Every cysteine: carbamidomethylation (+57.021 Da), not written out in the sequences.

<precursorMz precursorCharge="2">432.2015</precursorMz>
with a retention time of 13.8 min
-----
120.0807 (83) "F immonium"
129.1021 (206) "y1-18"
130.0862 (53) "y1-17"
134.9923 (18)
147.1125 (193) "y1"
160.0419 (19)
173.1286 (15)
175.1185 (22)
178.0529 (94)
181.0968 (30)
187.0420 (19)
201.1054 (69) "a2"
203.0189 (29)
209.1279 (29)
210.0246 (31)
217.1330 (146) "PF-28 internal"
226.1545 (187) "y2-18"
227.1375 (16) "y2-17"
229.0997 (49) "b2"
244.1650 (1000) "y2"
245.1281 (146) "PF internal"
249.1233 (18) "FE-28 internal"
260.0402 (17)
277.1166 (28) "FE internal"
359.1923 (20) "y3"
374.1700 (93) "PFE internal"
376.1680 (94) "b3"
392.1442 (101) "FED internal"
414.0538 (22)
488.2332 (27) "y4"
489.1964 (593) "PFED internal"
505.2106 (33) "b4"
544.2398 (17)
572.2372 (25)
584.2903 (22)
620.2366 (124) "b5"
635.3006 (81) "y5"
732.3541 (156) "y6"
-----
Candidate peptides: {"MPFEDPK": "high, 99%"}
PTMs: none; Elemental formula: C39H58N8O12S; Monoisotopic mass: 862.3895 Da; Precursor mass error: -1.2 ppm; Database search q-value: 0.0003; From protein: Nonsense-mediated mRNA decay factor SMG7 (Smg7, Q5RJH6); Protein positions: 862-868; Observed mass: 862.388 Da; Stretches of unproven order: none

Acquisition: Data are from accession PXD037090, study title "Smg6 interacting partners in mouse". Sample source (organism): Mus musculus. Digestion of the proteins employed trypsin. The measurements used LTQ Orbitrap Elite as the mass spectrometer and HCD for fragmentation.